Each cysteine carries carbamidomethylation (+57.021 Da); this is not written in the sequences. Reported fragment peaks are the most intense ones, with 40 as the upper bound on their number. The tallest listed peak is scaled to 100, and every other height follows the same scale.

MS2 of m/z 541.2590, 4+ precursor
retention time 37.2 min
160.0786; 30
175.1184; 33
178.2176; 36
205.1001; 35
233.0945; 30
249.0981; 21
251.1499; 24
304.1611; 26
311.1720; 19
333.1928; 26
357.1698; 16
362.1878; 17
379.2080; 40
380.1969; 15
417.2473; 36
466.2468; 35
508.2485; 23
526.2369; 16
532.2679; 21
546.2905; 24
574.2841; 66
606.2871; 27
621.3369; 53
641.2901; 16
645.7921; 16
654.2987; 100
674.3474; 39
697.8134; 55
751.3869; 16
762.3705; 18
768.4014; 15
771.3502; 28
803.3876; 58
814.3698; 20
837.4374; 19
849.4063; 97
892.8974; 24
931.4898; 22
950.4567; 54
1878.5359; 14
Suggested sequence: IQHLEFSCSEKEQEIER
ID confidence: high, 99%
Molecular formula: C91H144N26O33S | Monoisotopic mass: 2161.0110 Da | Matched intensity: 60% | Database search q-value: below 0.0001 | From protein: Voltage-gated hydrogen channel 1 (HVCN1, Q96D96) | Position in protein: 242-258 | Observed mass: 2161.007 Da | Stretches of unproven order: I1-H3, L4-E5, S9-E10
Peak labels:
- 654.2987: y10^2+
- 574.2841: y9^2+
- 803.3876: y6
- 697.8134: y11^2+
- 621.3369: b5
- 379.2080: b3
- 674.3474: y5
- 417.2473: y3
- 466.2468: y7^2+
- 175.1184: y1
- 771.3502: y12^2+
- 304.1611: y2
- 546.2905: y4
- 251.1499: internal HL
- 508.2485: internal QHLE
- 931.4898: y7
- 311.1720: b5^2+
- 837.4374: b7-H2O
- 362.1878: b3-NH3
- 751.3869: b6-NH3
- 645.7921: y10-NH3^2+
- 768.4014: b6

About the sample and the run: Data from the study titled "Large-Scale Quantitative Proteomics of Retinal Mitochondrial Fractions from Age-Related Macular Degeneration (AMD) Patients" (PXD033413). Origin (species): Homo sapiens. Protease used: trypsin. The instrument in this experiment was Orbitrap Fusion Lumos.